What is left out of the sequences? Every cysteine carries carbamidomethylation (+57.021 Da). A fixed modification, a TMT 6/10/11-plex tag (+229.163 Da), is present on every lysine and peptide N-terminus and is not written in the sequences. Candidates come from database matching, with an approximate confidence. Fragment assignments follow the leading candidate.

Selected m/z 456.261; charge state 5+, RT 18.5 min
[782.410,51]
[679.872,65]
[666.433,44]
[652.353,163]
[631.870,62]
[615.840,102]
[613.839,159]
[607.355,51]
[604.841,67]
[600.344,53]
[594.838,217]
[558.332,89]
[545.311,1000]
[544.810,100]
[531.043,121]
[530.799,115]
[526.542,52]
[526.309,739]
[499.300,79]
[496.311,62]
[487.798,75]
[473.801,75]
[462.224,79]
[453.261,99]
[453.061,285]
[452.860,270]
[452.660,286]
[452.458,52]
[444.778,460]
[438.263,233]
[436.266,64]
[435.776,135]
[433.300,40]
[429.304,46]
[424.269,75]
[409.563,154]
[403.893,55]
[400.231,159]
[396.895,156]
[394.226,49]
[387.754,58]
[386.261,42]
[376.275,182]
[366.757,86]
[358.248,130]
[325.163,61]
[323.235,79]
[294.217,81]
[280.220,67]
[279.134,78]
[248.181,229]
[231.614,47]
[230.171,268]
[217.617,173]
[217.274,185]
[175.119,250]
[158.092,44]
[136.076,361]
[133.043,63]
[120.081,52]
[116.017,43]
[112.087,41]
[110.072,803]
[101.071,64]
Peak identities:
mz,ion
175.119,y1 +R
323.235,y3^2 +IK
387.754,y4^2 +E
444.778,y5^2 +N
526.309,y6^2 +Y
594.838,y7^2 +H
396.895,y7^3
652.353,y8^2 +D
294.217,b1^2 +K
358.248,b2^2 +Q
438.263,b3^2 +C
487.798,b4^2 +V
545.311,b5^2 +D
613.839,b6^2 +H
409.563,b6^3
158.092,y1-NH3
435.776,y5-H2O^2
436.266,y5-NH3^2
604.841,b6-H2O^2
452.660,p-H2O^5
452.860,p-NH3^5
101.071,imm Q
110.072,imm H
112.087,imm R-NH3
133.043,imm C(cam)
136.076,imm Y
230.171,intact tag
453.061,p-NH3^5 13C
453.261,p-NH3^5 13C2
Peptide call: KQCVDHYNEIKR
P(correct): 0.99
Modifications: only the fixed ones; Bonds covered: 10 of 11; Precursor neutral mass: 2276.269 Da; Order not fixed by the main ion series: I10-K11

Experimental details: organism=Rattus norvegicus. Sample details: material: adenohypophysis; multiplexed conditions: negative control and GnRH (gonadorelin) treated. Protein cleavage by trypsin. The instrument was Q Exactive HF, and the fragmentation method was HCD.